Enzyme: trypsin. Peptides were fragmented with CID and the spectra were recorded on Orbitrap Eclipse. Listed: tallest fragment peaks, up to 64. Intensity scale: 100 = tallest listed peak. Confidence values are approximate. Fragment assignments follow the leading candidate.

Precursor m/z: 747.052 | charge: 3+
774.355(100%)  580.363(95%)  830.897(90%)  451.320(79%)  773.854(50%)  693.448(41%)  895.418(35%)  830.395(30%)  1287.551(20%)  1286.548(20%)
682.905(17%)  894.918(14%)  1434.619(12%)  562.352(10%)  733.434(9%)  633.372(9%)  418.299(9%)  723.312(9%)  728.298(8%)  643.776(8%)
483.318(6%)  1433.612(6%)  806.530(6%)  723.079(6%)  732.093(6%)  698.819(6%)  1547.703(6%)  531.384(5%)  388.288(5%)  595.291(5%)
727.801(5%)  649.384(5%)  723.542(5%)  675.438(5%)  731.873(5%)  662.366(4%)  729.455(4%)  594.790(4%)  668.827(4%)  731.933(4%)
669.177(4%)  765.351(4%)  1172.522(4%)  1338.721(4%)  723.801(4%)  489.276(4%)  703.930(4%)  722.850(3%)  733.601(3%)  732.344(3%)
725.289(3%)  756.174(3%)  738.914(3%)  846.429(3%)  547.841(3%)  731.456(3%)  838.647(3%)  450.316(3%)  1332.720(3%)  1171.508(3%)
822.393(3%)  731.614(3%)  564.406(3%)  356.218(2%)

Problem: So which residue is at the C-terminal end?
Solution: K, lysine.

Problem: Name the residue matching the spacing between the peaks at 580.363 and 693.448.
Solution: A difference of 113.085 is observed; it matches leucine or isoleucine (L/I), residue mass 113.084.

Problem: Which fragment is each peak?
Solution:
mz,ion
356.218,internal-LLE
418.299,b1
451.320,y1
531.384,b2
562.352,y2-H2O
580.363,y2
675.438,y3-H2O
693.448,y3
806.530,y4
1286.548,b8
1287.551,b8 M+1
1433.612,b9

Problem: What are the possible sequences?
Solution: [+304.2071]-IINS[+79.9663]DDEDFLLEK[+304.2071]
Reliability: firm, 99%